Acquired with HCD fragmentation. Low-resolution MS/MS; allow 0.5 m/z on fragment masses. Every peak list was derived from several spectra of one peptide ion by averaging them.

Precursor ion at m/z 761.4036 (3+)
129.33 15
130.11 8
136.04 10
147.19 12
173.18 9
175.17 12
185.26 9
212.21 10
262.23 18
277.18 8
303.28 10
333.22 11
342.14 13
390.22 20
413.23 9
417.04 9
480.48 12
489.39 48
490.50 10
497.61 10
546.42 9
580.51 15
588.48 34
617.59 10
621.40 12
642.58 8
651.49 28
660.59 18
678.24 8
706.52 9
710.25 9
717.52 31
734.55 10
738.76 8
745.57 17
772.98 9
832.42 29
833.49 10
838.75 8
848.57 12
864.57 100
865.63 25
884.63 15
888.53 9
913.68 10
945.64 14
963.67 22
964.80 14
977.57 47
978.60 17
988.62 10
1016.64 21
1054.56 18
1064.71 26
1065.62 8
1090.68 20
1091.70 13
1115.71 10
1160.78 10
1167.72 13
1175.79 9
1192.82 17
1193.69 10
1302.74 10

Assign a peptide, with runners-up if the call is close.
RLFGM[Oxidation]INELQTVFEVVSGAR (prob. 0.99)

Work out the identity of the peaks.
{"y1": 175.17, "y3": 303.28, "y4": 390.22, "y5": 489.39, "y5+i": 490.50, "y6": 588.48, "b5": 621.40, "b11-H2O(2+)": 651.49, "b11(2+)": 660.59, "a6": 706.52, "b12(2+)": 710.25, "y7": 717.52, "b6": 734.55, "b7": 848.57, "y8": 864.57, "y8+i": 865.63, "b15-H2O(2+)": 888.53, "y9-H2O": 945.64, "y9": 963.67, "y9+i": 964.80, "b8": 977.57, "b8+i": 978.60, "b19(2+) or y19-H2O(2+)": 1054.56, "y10": 1064.71, "y10+i": 1065.62, "b9": 1090.68, "b9+i": 1091.70, "y11": 1192.82, "y11+i": 1193.69}

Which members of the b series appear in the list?
b5, b6, b7, b8, b9, b11 and b12.

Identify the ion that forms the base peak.
m/z 864.57 is assigned as y8, that is, the last 8 residues (FEVVSGAR), charge 1+.

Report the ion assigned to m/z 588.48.
m/z 588.48 is assigned as y6, that is, the last 6 residues (VVSGAR), charge 1+.